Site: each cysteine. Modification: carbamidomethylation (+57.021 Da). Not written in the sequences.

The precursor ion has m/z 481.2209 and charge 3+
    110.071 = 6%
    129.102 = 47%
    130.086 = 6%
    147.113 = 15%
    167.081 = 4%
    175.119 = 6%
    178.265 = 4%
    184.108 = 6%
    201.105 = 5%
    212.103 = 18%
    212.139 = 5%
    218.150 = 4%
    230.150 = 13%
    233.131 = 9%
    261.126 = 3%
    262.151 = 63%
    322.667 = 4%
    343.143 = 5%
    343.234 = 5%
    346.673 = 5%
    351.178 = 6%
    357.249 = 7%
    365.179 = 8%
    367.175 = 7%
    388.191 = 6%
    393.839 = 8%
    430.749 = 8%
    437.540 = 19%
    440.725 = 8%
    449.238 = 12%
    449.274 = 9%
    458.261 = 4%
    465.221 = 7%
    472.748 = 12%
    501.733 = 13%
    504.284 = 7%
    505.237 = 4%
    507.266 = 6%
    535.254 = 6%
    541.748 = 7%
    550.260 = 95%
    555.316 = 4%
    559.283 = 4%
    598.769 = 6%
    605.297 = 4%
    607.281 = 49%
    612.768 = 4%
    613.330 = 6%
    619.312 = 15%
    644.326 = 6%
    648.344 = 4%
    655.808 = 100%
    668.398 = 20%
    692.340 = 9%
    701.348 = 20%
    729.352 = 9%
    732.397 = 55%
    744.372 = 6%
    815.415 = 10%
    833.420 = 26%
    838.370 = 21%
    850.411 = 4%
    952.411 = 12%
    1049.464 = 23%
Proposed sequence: MPNPPRDEQDSR
Reliability: 0.99
Mods: none
Elemental formula: C57H92N20O22S
Theoretical neutral mass: 1440.6416 Da
Precursor mass error: -0.5 ppm
Share of listed intensity explained: 42%
Bonds covered: 7 of 11
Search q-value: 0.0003
Protein match: Protein IBD2 (IBD2, P53892)
Stretches of unproven order: P5-E8, Q9-D10
Annotation:
    110.071 = 6% unknown
    129.102 = 47% unknown
    130.086 = 6% unknown
    147.113 = 15% unknown
    167.081 = 4% unknown
    175.119 = 6% y1
    178.265 = 4% unknown
    184.108 = 6% unknown
    201.105 = 5% a2
    212.103 = 18% unknown
    212.139 = 5% unknown
    218.150 = 4% unknown
    230.150 = 13% unknown
    233.131 = 9% unknown
    261.126 = 3% unknown
    262.151 = 63% y2
    322.667 = 4% unknown
    343.143 = 5% b3
    343.234 = 5% unknown
    346.673 = 5% unknown
    351.178 = 6% unknown
    357.249 = 7% unknown
    365.179 = 8% unknown
    367.175 = 7% y9+++
    388.191 = 6% unknown
    393.839 = 8% unknown
    430.749 = 8% unknown
    437.540 = 19% y11+++
    440.725 = 8% unknown
    449.238 = 12% unknown
    449.274 = 9% unknown
    458.261 = 4% unknown
    465.221 = 7% unknown
    472.748 = 12% unknown
    501.733 = 13% y8++
    504.284 = 7% unknown
    505.237 = 4% y4
    507.266 = 6% unknown
    535.254 = 6% unknown
    541.748 = 7% y9-NH3++
    550.260 = 95% y9++
    555.316 = 4% unknown
    559.283 = 4% unknown
    598.769 = 6% y10-NH3++
    605.297 = 4% unknown
    607.281 = 49% y10++
    612.768 = 4% unknown
    613.330 = 6% unknown
    619.312 = 15% unknown
    644.326 = 6% unknown
    648.344 = 4% unknown
    655.808 = 100% y11++
    668.398 = 20% unknown
    692.340 = 9% unknown
    701.348 = 20% unknown
    729.352 = 9% unknown
    732.397 = 55% unknown
    744.372 = 6% unknown
    815.415 = 10% unknown
    833.420 = 26% unknown
    838.370 = 21% unknown
    850.411 = 4% unknown
    952.411 = 12% unknown
    1049.464 = 23% unknown

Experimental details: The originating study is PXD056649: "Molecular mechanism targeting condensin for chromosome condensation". The sample was taken from Saccharomyces cerevisiae. The sample: material: recombinant full-length Sgo1 with condensin holo-complex; treatment: BS3 crosslinking; extract: gel band, GluC then trypsin digest. The proteins were cleaved with trypsin. Acquired on Orbitrap Fusion Lumos.